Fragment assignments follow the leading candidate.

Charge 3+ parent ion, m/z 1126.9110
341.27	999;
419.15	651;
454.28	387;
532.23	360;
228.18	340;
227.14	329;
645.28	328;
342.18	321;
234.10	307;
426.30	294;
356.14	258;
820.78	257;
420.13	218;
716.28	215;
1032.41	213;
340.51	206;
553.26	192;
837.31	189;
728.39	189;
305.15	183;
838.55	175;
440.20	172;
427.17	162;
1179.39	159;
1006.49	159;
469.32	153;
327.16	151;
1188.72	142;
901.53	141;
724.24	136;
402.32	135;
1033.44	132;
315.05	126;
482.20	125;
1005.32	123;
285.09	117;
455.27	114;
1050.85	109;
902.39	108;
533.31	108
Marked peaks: y2 +SK at 234.10; y3 +A at 305.15; y4 +N at 419.15; y5 +I at 532.23; y6 +L at 645.28; y7 +A at 716.28; y9 +NA at 901.53; y10 +M at 1032.41; y11 +M[+15.9949] at 1179.39; b2 +II at 227.14; b3 +N at 341.27; b4 +I at 454.28; b5 +V at 553.26; b7 +GN at 724.24; b8 +L at 837.31; b9-17 at 1006.49; y4 iso1 at 420.13; b4 iso1 at 455.27; y5 iso1 at 533.31; y10 iso1 at 1033.44
What it could be:
- IINIVGNLWKEPGANMFTNSM[+15.9949]MNAALINASK - 55%
- IINIVGNLWKEPGANM[+15.9949]FTNSMMNAALINASK - 25%
- IINIVGNLWKEPGANMFTNSMM[+15.9949]NAALINASK - 15%
Same sequence; the site is what is uncertain.
Neutral mass: 3377.711 Da

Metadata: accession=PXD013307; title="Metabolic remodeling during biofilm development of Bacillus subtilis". Source species: Bacillus subtilis subsp. subtilis NCIB 3610 = ATCC 6051 = DSM 10. Recorded for this sample: strain: NCIB 3610; material: pellicle biofilm cells; time: 32 h. The proteins underwent trypsin digestion. These are HCD spectra. The fragment scans are low resolution (about ±0.5 m/z).